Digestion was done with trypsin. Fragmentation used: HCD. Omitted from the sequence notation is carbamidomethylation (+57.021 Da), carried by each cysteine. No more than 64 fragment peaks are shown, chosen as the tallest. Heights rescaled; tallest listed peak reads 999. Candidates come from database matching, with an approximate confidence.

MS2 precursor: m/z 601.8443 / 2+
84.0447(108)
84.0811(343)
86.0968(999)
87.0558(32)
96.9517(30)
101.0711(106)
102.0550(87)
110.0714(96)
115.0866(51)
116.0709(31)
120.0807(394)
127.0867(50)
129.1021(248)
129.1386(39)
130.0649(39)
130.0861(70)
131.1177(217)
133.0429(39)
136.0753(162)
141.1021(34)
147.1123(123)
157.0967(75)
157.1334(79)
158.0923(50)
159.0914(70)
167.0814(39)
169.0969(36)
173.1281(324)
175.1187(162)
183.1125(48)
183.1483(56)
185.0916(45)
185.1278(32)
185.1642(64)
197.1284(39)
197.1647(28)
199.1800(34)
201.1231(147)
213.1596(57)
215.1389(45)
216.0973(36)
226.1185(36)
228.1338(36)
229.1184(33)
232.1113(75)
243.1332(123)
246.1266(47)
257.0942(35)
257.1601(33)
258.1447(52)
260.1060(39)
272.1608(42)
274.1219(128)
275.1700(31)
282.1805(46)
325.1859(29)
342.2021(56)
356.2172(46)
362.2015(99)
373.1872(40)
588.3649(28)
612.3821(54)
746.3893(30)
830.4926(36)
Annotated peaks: {"84.0447": "E-H2O immonium", "84.0811": "K-NH3 immonium", "86.0968": "L/I immonium", "101.0711": "Q immonium", "102.0550": "E immonium", "129.1021": "y1-H2O", "130.0861": "y1-NH3", "133.0429": "C(cam) immonium", "147.1123": "y1", "246.1266": "a2", "257.1601": "y2-H2O", "258.1447": "y2-NH3", "274.1219": "b2", "275.1700": "y2", "342.2021": "internal-VIE", "356.2172": "internal-IEL", "362.2015": "y3", "373.1872": "b3", "588.3649": "y5", "830.4926": "y7"}
Peptide: LCVIELLSQK (almost certain)
Calculated mass: 1201.6740 Da
Bonds covered: 6 of 9
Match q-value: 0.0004
Observed mass: 1201.674 Da
Order not shown by the fragments: L1-C2, I4-E5